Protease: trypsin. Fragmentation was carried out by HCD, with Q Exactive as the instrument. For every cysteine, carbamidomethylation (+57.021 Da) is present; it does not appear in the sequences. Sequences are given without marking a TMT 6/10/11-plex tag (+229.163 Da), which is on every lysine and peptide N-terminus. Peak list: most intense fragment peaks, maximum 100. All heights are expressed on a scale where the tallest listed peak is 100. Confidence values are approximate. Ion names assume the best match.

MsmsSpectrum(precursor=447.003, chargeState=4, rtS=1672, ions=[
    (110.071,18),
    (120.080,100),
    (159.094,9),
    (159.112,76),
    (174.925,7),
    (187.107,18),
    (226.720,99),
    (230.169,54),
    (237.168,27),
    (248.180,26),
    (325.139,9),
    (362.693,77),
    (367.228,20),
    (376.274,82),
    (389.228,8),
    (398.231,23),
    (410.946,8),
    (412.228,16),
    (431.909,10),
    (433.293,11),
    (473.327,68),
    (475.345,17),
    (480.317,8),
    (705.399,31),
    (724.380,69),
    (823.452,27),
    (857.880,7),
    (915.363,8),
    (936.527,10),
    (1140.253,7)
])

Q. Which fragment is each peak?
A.
| m/z | ion |
|---|---|
| 376.274 | y1 +K |
| 473.327 | y2 +P |
| 237.168 | y2^2 |
| 367.228 | b1 +H |
| 480.317 | b2 +I |
| 724.380 | b4 +ED |
| 362.693 | b4^2 |
| 823.452 | b5 +V |
| 412.228 | b5^2 |
| 936.527 | b6 +L |
| 110.071 | imm. H |
| 120.080 | imm. F |
| 230.169 | whole tag |

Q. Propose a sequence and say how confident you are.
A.
- HIEDVLFNDPK, probability 0.99

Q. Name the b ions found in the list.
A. b1, b2, b4, b5 and b6.

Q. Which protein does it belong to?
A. Insulin-degrading enzyme-like 1, peroxisomal (PXM16, O22941), residues 704 to 714 (shared; other genes: 2).

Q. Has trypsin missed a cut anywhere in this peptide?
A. No, none.